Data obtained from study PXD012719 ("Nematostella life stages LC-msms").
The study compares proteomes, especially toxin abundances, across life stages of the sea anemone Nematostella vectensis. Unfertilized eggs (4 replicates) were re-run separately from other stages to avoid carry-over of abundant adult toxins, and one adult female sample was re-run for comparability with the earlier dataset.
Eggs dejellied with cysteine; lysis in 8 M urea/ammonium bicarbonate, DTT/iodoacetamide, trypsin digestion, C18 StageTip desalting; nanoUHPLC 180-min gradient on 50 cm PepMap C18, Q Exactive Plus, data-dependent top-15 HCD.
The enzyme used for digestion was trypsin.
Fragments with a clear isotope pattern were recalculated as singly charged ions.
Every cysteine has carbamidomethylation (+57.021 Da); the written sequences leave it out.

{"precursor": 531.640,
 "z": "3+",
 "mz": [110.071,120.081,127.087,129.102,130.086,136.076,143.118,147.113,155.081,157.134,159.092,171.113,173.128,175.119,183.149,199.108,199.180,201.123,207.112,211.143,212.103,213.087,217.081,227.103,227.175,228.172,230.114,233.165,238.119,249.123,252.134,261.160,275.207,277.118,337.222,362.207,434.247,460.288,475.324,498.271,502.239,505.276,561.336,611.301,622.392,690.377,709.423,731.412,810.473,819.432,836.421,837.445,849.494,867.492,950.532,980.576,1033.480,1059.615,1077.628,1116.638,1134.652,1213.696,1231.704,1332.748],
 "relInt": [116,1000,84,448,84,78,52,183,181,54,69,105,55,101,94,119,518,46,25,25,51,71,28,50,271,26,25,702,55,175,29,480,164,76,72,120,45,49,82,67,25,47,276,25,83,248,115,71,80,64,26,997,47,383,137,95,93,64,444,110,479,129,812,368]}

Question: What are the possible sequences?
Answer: LFTPGPLGTSFTVKK
Confidence: near certain, 99%

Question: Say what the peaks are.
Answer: 120.081 imm F, 127.087 int(PG-CO), 129.102 y1-H2O, 130.086 y1-NH3, 143.118 int(LG-CO), 147.113 y1, 155.081 int(PG), 171.113 int(LG), 173.128 int(TV-CO), 183.149 int(PL-CO), 199.108 int(TP), 201.123 int(TV), 211.143 int(PL), 228.172 int(VK), 233.165 a2, 249.123 int(FT), 252.134 int(PGP), 261.160 b2, 275.207 y2, 362.207 b3, 434.247 y8²⁺, 475.324 y4, 498.271 b5-H2O, 622.392 y5, 709.423 y6, 731.412 y14-H2O²⁺, 810.473 y7, 867.492 y8, 980.576 y9, 1059.615 y10-H2O, 1077.628 y10, 1116.638 y11-H2O, 1134.652 y11, 1213.696 y12-H2O, 1231.704 y12, 1332.748 y13